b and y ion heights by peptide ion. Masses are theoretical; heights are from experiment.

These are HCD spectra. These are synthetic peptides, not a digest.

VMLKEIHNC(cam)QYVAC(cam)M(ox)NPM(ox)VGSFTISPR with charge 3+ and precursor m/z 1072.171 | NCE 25
175.119 8 y1
231.116 8 b2
272.172 42 y2
359.204 83 y3
472.288 8 y4
573.336 25 y5
604.311 83 y11^2+
627.310 8 b10^2+
661.332 8 y12^2+
708.842 33 b11^2+
714.422 17 b6
720.404 17 y6
758.376 25 b12^2+
793.895 25 b13^2+
807.436 17 y7
814.865 17 y14^2+
850.384 8 y15^2+
851.481 17 b7
864.457 100 y8
873.910 17 b14^2+
963.526 25 y9
965.524 17 b8
1004.449 50 b16^2+
1045.479 25 y18^2+
1110.561 8 y10
1126.493 17 b18^2+
1176.027 17 b19^2+
1207.614 100 y11
1253.613 8 b10
1321.657 17 y12
1416.676 17 b11
1468.692 8 y13
1586.782 17 b13
1628.723 8 y14
1699.760 8 y15

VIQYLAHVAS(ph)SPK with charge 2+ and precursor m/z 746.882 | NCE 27
147.113 42 y1
213.160 36 b2
244.166 61 y2
341.218 94 b3
498.196 13 y4
504.282 33 b4
569.233 32 y5
576.776 15 y10^2+
617.366 21 b5
640.805 91 y11^2+
668.302 21 y6
688.403 19 b6
805.360 65 y7
825.462 17 b7
876.398 94 y8
924.530 25 b8
989.482 62 y9
995.567 27 b9
1152.545 100 y10
1280.604 27 y11

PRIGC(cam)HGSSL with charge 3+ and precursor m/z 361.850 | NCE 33
110.071 76 imm H
132.102 40 y1
219.134 8 y2
254.161 23 b2
361.182 59 b6^2+
367.245 2 b3
389.693 100 b7^2+
415.695 3 y8^2+
424.267 12 b4
433.208 39 b8^2+
476.725 6 b9^2+
584.297 59 b5
721.356 11 b6
778.378 3 b7

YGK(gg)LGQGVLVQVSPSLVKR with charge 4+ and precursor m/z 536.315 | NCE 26
175.119 3 y1
221.092 3 b2
303.214 2 y2
338.542 5 y9^3+
350.229 19 y6^2+
371.564 16 y10^3+
381.201 6 b6^2+
393.745 23 y7^2+
402.282 2 y3
409.259 14 y11^3+
409.711 7 b7^2+
442.282 2 y12^3+
443.279 36 y8^2+
459.246 17 b8^2+
463.230 7 b3
503.975 1 y14^3+
507.309 81 y9^2+
515.366 1 y4
515.788 14 b9^2+
556.843 95 y10^2+
560.677 1 y16^3+
565.322 5 b10^2+
576.314 10 b4
602.398 2 y5
613.385 100 y11^2+
629.351 5 b11^2+
633.336 5 b5
641.390 3 y17^3+
660.397 4 y18^3+
662.919 7 y12^2+
691.430 25 y13^2+
699.451 26 y6
755.459 2 y14^2+
761.394 10 b6
783.970 3 y15^2+
786.483 25 y7
818.416 16 b7
840.512 1 y16^2+
885.552 16 y8
917.484 22 b8
1013.610 5 y9
1030.568 10 b9
1129.636 2 b10

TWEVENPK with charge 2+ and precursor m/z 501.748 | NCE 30
147.113 11 y1
244.166 20 y2
288.134 29 b2
358.208 8 y3
417.177 6 b3
451.224 4 y7^2+
487.251 11 y4
586.320 27 y5
715.362 100 y6
901.441 6 y7

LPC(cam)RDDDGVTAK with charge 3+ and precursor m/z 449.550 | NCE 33
147.113 28 y1
211.144 2 b2
218.150 21 y2
319.198 20 y3
418.266 2 y4
475.287 12 y5
488.738 3 y9^2+
568.754 35 y10^2+
590.314 5 y6
617.280 100 y11^2+
705.341 2 y7
929.378 3 b8
1028.447 1 b9

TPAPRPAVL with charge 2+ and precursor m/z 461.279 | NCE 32
132.102 14 y1
199.108 22 b2
231.170 3 y2
270.145 9 b3
326.711 4 y6^2+
346.198 4 b7^2+
395.732 2 b8^2+
399.260 3 y4
410.756 17 y8^2+
523.299 1 b5
555.361 3 y5
652.414 100 y6
691.389 11 b7
723.451 56 y7
790.457 10 b8
820.504 17 y8

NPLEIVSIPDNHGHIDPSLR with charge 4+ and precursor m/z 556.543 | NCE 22
212.103 2 b2
325.187 2 b3
453.225 45 y12^3+
454.230 5 b4
472.288 11 y4
490.920 2 y13^3+
519.930 2 y14^3+
552.953 5 y15^3+
567.314 7 b5
573.294 3 y10^2+
584.629 4 b16^3+
587.315 1 y5
590.648 3 y16^3+
630.808 2 y11^2+
633.662 3 y17^3+
666.382 6 b6
679.334 100 y12^2+
735.876 3 y13^2+
753.414 15 b7
779.392 10 y14^2+
828.926 2 y15^2+